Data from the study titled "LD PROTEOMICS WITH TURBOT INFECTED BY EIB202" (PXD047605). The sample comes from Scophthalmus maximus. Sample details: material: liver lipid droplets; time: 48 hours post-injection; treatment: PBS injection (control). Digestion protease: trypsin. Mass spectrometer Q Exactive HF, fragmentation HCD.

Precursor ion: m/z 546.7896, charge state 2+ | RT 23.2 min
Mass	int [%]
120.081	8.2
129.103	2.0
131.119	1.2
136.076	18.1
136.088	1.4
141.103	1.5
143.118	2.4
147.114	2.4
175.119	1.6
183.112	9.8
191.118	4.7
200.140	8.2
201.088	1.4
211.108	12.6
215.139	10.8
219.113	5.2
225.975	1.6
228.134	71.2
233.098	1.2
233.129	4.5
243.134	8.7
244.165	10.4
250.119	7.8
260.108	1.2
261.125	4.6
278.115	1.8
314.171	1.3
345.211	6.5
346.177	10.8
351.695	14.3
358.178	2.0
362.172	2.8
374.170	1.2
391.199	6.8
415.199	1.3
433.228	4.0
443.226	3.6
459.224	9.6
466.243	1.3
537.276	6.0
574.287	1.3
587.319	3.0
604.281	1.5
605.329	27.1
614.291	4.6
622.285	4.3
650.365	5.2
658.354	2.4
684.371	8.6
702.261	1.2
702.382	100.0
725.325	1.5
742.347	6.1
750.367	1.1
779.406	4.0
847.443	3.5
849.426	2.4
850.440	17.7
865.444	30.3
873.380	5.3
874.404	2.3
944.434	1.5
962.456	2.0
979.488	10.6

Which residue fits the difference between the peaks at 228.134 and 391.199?
A difference of 163.065 is observed; it matches tyrosine (Y), residue mass 163.063.

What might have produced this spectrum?
LNYPPYTPK
Reliability: firm, 99%
Runners-up: -

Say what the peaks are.
| m/z | ion |
|---|---|
| 129.103 | y1-H2O |
| 136.076 | immonium Y |
| 147.114 | y1 |
| 200.140 | a2 |
| 211.108 | b2-NH3 |
| 228.134 | b2 |
| 233.129 | internal YP-CO |
| 244.165 | y2 |
| 250.119 | internal NY-CO |
| 261.125 | internal YP |
| 278.115 | internal NY |
| 345.211 | y3 |
| 351.695 | y6++ |
| 358.178 | internal YPP |
| 362.172 | internal PYT |
| 374.170 | b3-NH3 |
| 391.199 | b3 |
| 433.228 | y7++ |
| 459.224 | internal PPYT |
| 587.319 | y5-H2O |
| 605.329 | y5 |
| 684.371 | y6-H2O |
| 702.382 | y6 |
| 847.443 | y7-H2O |
| 865.444 | y7 |
| 962.456 | y8-NH3 |
| 979.488 | y8 |
Looks chimeric with: LEAEIAQYR (2+, m/z 546.79): y1 175.119, b2 243.134, b3 314.171, y3 466.243, y4 537.276, y5 650.365, y6 779.406, y7 850.440